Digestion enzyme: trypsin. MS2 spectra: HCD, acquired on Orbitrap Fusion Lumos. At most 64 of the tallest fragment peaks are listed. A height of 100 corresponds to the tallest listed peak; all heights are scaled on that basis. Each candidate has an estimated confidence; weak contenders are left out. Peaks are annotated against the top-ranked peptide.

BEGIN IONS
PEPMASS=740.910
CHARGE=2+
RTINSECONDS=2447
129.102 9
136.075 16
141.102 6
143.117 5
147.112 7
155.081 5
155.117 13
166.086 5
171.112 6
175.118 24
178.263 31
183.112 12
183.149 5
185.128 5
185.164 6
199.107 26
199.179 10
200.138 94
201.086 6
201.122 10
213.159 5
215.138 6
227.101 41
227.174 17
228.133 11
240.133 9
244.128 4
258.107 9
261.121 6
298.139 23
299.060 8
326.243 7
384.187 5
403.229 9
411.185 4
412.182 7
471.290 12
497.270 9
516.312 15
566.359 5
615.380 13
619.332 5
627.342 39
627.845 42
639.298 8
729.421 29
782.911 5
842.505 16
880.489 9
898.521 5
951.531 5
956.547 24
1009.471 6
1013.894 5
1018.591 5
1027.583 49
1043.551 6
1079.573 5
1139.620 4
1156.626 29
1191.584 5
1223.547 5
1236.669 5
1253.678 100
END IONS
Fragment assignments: y1+ at 175.118, y3+ at 403.229, y4+ at 516.312, y5+ at 615.380, y6+ at 729.421, y7+ at 842.505, y8+ at 956.547, y9+ at 1027.583, y10+ at 1156.626, y11+ at 1253.678, y11++ at 627.342, b2+ at 228.133, a2+ at 200.138, int VI-CO at 185.164, int PE-CO at 199.107, int IL-CO at 199.179, int EA at 201.086, int VI at 213.159, int PE at 227.101, int IL at 227.174, int PEA at 298.139, int VIL at 326.243, int PEAN at 412.182, y11++ iso1 at 627.845
Interpretation: NIPEANLNVILDR - secure, 99%
Calculated monoisotopic mass: 1479.8045 Da; Explained intensity: 69%; Cleavages seen: 10 of 12; Order not shown by the fragments: N1-I2, L11-D12